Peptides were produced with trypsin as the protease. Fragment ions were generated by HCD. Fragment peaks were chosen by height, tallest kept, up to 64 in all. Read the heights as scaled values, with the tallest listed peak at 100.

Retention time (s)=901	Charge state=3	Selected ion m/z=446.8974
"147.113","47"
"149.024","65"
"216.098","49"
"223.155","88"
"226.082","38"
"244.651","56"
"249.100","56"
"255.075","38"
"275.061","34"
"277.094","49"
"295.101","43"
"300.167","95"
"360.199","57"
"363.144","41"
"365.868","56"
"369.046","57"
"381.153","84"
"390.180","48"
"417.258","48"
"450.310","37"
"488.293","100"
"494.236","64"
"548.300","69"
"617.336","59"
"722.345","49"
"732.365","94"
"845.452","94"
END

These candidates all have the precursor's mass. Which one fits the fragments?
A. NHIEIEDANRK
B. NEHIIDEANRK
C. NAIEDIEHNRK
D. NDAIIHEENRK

Candidate B, NEHIIDEANRK.

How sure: secure
Marked peaks: 147.113 is y1, 417.258 is y3, 488.293 is y4, 244.651 is y4(2+), 617.336 is y5, 732.365 is y6, 845.452 is y7, 548.300 is y9(2+), 365.868 is y9(3+), 381.153 is b3, 494.236 is b4, 722.345 is b6, 300.167 is y5-H2O(2+), 226.082 is b2-H2O, 363.144 is b3-H2O, 216.098 is a2